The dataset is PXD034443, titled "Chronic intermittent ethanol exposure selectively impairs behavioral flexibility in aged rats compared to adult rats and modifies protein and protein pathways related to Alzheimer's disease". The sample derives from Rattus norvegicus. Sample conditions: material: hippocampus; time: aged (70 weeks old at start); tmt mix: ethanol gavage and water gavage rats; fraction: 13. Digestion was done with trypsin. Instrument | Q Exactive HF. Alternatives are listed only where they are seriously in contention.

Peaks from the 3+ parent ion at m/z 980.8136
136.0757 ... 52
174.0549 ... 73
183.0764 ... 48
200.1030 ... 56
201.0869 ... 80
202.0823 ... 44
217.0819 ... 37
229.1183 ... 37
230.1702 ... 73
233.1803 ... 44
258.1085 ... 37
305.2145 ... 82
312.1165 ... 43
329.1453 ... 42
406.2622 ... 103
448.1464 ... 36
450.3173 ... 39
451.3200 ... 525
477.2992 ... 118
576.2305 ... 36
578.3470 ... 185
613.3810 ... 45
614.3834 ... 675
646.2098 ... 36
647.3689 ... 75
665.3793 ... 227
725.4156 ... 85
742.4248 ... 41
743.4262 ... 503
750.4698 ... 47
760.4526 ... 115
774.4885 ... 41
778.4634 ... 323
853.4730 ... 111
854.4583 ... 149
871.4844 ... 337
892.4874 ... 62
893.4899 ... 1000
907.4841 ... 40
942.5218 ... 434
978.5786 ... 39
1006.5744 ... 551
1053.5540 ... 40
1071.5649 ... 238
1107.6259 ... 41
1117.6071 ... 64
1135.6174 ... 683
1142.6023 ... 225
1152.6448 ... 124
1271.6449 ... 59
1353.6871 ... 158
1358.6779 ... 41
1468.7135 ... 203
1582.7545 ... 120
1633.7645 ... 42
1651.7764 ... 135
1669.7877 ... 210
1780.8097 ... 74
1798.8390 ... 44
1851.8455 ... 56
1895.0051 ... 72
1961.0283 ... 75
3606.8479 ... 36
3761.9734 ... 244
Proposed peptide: [TMTpro]-TATSLDLEW[Dioxidation]DNSEAEAQEYK[TMTpro], 90%
Chemical formula: C114[13C]14H196N26[15N]4O48
Calculated monoisotopic mass: 2939.4169 Da
Error: +0.7 ppm
Bonds covered: 19 of 19
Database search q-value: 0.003
Species: Rattus norvegicus
Precursor neutral mass: 2939.419 Da
Stretches of unproven order: none
Peaks accounted for: 136.0757 = imm Y | 183.0764 = internal-EA-H2O | 200.1030 = internal-AQ | 201.0869 = internal-EA | 202.0823 = internal-NS | 217.0819 = internal-SE | 229.1183 = internal-LD | 258.1085 = internal-QE | 305.2145 = whole tag | 329.1453 = internal-EAQ | 406.2622 = b(1) | 448.1464 = internal-W[Dioxidation]DN | 451.3200 = y(1) | 477.2992 = b(2) | 576.2305 = internal-DLEW[Dioxidation] | 578.3470 = b(3) | 614.3834 = y(2) | 647.3689 = b(4)-H2O | 665.3793 = b(4) | 725.4156 = y(3)-H2O | 743.4262 = y(3) | 750.4698 = a(5) | 760.4526 = b(5)-H2O | 778.4634 = b(5) | 853.4730 = y(4)-H2O | 854.4583 = y(4)-NH3 | 871.4844 = y(4) | 893.4899 = b(6) | 942.5218 = y(5) | 978.5786 = a(7) | 1006.5744 = b(7) | 1053.5540 = y(6)-H2O | 1071.5649 = y(6) | 1107.6259 = a(8) | 1117.6071 = b(8)-H2O | 1135.6174 = b(8) | 1142.6023 = y(7) | 1271.6449 = y(8) | 1353.6871 = b(9) | 1358.6779 = y(9) | 1468.7135 = b(10) | 1582.7545 = b(11) | 1651.7764 = b(12)-H2O | 1669.7877 = b(12) | 1780.8097 = b(13)-H2O | 1798.8390 = b(13) | 1851.8455 = b(14)-H2O